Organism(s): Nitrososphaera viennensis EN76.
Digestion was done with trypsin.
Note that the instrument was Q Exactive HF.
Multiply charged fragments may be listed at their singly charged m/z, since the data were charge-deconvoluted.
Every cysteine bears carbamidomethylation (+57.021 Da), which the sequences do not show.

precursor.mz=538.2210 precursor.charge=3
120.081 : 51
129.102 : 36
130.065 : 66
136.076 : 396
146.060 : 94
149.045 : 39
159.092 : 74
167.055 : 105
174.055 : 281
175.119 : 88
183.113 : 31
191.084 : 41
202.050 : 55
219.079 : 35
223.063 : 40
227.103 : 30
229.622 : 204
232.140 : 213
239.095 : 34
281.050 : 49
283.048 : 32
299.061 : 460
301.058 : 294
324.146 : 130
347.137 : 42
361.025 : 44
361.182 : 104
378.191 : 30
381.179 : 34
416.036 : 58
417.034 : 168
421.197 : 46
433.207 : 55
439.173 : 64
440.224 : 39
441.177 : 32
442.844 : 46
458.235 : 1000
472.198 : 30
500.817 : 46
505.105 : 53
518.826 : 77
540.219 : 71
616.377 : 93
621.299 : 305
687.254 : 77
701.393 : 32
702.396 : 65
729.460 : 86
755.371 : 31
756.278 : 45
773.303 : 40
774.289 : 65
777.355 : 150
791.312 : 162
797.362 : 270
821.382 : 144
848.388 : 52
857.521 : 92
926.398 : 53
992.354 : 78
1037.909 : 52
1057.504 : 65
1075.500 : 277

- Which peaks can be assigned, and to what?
  136.076 imm(Y)
159.092 imm(W)
175.119 y1
227.103 internal PE
229.622 y4^2
232.140 y2
324.146 b2
361.182 y3
439.173 b3
440.224 y4-H2O
458.235 y4
540.219 b4
621.299 y5
687.254 b5
756.278 b6-H2O
774.289 b6
926.398 y7
992.354 b7

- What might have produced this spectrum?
  WHDTM[Oxidation]SW[Dioxidation]YPEGR
Confidence: very likely

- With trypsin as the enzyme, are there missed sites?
  No.

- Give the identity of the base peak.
  Peak m/z 458.235 -> y4: the last 4 residues (PEGR), charge 1+.